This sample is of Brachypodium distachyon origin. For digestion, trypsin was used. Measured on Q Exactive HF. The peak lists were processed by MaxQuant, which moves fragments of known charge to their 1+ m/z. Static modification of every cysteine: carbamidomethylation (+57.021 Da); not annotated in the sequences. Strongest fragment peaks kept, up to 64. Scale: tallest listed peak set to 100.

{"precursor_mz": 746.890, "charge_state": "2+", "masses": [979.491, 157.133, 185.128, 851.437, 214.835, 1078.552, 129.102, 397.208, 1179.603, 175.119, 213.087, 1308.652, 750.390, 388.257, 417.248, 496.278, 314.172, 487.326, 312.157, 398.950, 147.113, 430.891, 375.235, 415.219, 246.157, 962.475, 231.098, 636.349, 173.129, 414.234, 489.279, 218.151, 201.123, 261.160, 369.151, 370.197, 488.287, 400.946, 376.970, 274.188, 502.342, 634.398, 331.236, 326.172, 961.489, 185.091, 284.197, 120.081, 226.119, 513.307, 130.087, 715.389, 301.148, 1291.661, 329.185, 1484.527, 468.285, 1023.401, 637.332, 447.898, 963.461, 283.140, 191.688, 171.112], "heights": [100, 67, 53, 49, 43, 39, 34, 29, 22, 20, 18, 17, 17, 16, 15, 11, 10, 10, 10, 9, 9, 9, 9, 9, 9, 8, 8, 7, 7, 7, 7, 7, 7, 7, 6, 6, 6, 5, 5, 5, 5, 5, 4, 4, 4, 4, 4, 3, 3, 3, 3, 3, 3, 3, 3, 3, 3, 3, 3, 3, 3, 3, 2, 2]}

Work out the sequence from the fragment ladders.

Converting the precursor at m/z 746.890 (2+) to neutral mass gives 1491.765 Da.

y ladder (C-terminus first), start = water + proton (19.018):
y1 175.119: +156.101 = R
y2 274.188: +99.069 = V
y3 375.235: +101.047 = T
y4 489.279: +114.044 = N
y5 636.349: +147.070 = F
y6 750.390: +114.041 = N
y7 851.437: +101.047 = T
y8 979.491: +128.054 = Q
y10 1179.603: +200.112 = a mass that would fit L/I + S, or T + V
y11 1308.652: +129.049 = E
From: last y ion; to: whole peptide (MH+); difference: 184.12 = a mass that would fit A + L/I

From the N-terminus, the b series, with one proton (1.007) as its origin:
b2 185.128: +184.121 = a mass that would fit A + L/I
b3 314.172: +129.044 = E
b4 415.219: +101.047 = T

Between the cleavages of b 415.219 and y 979.491, by the precursor mass: 99.07 = V

That gives [184.121 Da]ETVQTNFNTVR; these steps do not settle the rest.

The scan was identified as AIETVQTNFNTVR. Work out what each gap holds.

- AI: calculated 184.121, observed 184.121
Total: 1491.768 Da calculated, 1491.765 Da from the precursor.

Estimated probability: 99%
What each peak is:
120.081,immonium F
157.133,a2
173.129,int(TV-CO)
175.119,y1
185.128,b2
201.123,int(TV)
213.087,int(ET-H2O)
231.098,int(ET)
274.188,y2
314.172,b3
329.185,int(TVQ)
375.235,y3
397.208,b4-H2O
415.219,b4
489.279,y4
496.278,b5-H2O
636.349,y5
750.390,y6
851.437,y7
961.489,y8-H2O
962.475,y8-NH3
979.491,y8
1179.603,y10
1308.652,y11